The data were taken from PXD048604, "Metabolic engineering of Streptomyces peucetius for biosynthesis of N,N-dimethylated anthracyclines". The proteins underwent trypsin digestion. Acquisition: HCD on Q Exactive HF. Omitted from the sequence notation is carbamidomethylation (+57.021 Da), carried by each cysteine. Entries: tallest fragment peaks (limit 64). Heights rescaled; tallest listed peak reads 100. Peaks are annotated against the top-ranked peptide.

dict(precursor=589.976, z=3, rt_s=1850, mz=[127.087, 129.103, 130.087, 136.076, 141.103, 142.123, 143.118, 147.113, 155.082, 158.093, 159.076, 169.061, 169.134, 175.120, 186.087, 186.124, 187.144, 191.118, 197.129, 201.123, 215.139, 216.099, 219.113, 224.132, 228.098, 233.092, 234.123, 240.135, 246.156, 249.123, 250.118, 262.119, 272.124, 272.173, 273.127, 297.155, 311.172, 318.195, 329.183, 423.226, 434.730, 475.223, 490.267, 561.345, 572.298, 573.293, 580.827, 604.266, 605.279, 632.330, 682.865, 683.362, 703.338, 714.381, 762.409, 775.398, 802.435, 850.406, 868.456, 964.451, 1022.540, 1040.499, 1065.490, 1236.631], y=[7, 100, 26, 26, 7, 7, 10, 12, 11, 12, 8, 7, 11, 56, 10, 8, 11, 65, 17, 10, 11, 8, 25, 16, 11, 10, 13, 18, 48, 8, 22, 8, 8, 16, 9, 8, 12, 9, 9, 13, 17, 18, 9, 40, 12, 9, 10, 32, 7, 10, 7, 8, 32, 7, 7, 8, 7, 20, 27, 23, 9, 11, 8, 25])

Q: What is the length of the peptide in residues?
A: It contains 16 residues.

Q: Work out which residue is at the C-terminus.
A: K = lysine.

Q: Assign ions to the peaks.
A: 147.11 (y1); 423.23 (y3); 714.38 (y5); 868.46 (y7); 434.73 (y7++); 1040.50 (y9); 1236.63 (y11); 682.87 (y12++); 775.40 (y14++); 219.11 (b2); 129.10 (y1-H2O); 130.09 (y1-NH3); 191.12 (a2); 272.12 (internal VGN(deam)); 136.08 (imm Y); 683.36 (y12++ isotope)

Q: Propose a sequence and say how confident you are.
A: AFGQKPVGN(deam)GPYKFEK (very high)

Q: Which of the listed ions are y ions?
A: y1, y3, y5, y7, y9, y11, y12 and y14.